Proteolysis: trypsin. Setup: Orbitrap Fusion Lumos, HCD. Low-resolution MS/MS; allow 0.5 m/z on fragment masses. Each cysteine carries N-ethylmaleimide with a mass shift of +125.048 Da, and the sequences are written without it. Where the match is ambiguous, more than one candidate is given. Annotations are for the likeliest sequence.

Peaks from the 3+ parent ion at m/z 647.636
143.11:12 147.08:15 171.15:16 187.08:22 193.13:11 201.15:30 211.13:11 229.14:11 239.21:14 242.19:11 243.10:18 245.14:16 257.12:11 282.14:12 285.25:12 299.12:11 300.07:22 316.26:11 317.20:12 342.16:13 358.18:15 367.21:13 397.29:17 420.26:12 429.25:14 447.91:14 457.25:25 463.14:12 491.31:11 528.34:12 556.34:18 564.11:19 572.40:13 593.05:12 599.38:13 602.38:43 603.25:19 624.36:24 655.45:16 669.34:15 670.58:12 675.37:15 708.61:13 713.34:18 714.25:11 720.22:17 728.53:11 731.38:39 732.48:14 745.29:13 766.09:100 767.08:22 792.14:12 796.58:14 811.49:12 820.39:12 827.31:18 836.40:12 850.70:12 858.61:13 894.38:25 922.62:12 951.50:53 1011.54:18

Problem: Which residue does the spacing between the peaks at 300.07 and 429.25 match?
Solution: Gap 129.18: glutamate (E), residue mass 129.04.

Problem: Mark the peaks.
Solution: 147.08 = y1+, 317.20 = y3+, 602.38 = y6+, 731.38 = y7+, 894.38 = y8+, 447.91 = y8++, 951.50 = y9+, 187.08 = b2+, 300.07 = b3+, 429.25 = b4+, 599.38 = b6+, 827.31 = b7+, 229.14 = y2-NH3+, 713.34 = y7-H2O+, 282.14 = b3-H2O+, 603.25 = y6+ isotope, 732.48 = y7+ isotope

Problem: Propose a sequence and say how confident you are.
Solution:
#1 ADIEVACYGYEGIDAVK, very strong, 99%

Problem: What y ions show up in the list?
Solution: y1, y3, y6, y7, y8 and y9.

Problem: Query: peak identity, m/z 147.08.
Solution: m/z 147.08 is labelled y1+, which refers to the last residue (K), charge 1+.